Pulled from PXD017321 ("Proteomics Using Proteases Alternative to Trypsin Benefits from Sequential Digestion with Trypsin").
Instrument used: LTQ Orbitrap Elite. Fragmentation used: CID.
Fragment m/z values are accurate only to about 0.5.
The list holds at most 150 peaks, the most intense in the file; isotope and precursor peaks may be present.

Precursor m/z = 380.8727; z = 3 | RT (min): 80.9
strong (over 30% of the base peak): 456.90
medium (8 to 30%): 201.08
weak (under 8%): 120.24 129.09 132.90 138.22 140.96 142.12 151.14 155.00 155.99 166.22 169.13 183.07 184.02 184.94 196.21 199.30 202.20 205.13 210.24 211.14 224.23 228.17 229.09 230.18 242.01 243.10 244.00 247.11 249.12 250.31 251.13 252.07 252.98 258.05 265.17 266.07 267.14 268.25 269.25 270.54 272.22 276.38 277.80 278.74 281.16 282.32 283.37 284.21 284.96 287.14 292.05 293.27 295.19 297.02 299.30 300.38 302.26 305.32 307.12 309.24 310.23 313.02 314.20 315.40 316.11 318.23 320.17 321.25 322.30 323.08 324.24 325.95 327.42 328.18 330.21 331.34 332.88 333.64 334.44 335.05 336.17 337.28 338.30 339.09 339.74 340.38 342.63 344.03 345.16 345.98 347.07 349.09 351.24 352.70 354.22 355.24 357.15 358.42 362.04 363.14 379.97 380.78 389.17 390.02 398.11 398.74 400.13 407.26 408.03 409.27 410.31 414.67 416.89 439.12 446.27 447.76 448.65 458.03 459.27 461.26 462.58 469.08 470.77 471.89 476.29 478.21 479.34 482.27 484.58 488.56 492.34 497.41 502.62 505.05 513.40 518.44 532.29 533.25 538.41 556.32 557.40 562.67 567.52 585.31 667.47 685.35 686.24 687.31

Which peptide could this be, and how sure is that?
DIVKEFSRF
ID confidence: 0.99
Lower-ranked matches: none

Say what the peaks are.
456.90 [y7^2+] | 201.08 [a2] | 229.09 [b2] | 407.26 [y6^2+] | 447.76 [y7-H2O^2+]

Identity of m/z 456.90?
Assignment for m/z 456.90: y7^2+, i.e. the last 7 residues (VKEFSRF), charge 2+.

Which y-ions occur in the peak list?
y6 and y7.

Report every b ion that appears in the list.
b2.

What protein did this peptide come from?
Actin-related protein 3 (act2, P32390), residues 250 to 258.